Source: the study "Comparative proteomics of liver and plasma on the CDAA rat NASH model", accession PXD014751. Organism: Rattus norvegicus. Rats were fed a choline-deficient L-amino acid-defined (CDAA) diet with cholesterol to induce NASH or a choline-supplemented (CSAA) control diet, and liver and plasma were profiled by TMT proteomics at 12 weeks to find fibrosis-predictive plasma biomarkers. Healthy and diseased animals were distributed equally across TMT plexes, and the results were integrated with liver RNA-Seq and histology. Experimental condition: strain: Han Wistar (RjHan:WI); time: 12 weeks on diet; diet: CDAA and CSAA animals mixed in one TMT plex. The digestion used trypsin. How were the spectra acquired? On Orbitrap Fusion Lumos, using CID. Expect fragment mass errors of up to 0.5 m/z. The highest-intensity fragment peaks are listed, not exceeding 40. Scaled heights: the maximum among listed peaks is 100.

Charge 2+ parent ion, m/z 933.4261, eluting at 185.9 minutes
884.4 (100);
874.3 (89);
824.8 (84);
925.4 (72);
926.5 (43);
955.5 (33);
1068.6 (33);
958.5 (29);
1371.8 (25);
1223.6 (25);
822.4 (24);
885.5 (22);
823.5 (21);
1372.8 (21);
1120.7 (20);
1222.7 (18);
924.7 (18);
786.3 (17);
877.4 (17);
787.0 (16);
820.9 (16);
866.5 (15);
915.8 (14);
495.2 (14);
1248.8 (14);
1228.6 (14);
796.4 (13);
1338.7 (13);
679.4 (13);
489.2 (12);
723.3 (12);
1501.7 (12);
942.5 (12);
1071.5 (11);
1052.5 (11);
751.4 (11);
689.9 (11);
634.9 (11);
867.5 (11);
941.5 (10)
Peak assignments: 489.2 is b3; 796.4 is b5; 924.7 is prec-H2O++; 925.4 is b6; 926.5 is b6 13C; 941.5 is y8; 1052.5 is y9-H2O; 1222.7 is b9
First choice: [TMT6plex]-TSAC[Carbamidomethyl]FEPSLDYM[Oxidation]VT
Est. probability: 0.85
Mods: a TMT 6/10/11-plex tag on the N-terminus, carbamidomethylation on C4 and oxidation on M12
Chemical formula: C78[13C]4H125N16[15N]O28S2
Calculated mass: 1864.8426 Da
Intensity explained: 20%
Backbone bonds with an ion: 4 of 13
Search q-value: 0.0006
Organism: Rattus norvegicus
Peptide ends: one end was not made by the enzyme